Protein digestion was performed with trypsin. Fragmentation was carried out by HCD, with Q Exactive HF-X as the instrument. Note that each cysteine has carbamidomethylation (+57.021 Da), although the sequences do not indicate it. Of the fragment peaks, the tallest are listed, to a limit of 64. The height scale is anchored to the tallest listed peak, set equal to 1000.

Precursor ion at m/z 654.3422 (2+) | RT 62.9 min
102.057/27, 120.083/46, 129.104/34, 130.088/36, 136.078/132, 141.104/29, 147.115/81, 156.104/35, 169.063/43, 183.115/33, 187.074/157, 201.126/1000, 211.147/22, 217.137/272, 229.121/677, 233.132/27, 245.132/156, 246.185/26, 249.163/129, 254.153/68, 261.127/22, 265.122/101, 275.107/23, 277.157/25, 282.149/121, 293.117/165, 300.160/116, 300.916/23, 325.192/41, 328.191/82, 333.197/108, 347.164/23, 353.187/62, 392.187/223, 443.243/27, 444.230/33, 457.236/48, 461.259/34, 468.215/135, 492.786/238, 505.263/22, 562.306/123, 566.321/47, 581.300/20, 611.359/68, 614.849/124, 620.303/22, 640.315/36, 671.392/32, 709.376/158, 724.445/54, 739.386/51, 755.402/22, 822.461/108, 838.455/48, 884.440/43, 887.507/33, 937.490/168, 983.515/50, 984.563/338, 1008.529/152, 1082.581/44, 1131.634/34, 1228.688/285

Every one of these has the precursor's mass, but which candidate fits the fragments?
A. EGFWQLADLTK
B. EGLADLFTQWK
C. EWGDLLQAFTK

The peptide is EGLADLFTQWK (B).

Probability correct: 0.99
Explained peaks: y7+ 937.490, y5+ 709.376, b2+ 187.074, y8+ 1008.529, b5-H2O+ 468.215, y4+ 562.306, b3-H2O+ 282.149, b3+ 300.160, y2+ 333.197, y6+ 822.461, y1+ 147.115, b4-H2O+ 353.187, immonium F 120.083, b2-H2O+ 169.063, y1-NH3+ 130.088, y3+ 461.259, y1-H2O+ 129.104, y3-NH3+ 444.230, y3-H2O+ 443.243, a1+ 102.057, b6-H2O+ 581.300
Apparently also in the isolation window: DIVEYIPFPYLHEVVK [z=3] - b2+ 229.121, y2+ 246.185, b3+ 328.191, b4+ 457.236, y5+ 611.359, b5+ 620.303, y6+ 724.445, y7+ 887.507, y8+ 984.563, y9+ 1131.634, y10+ 1228.688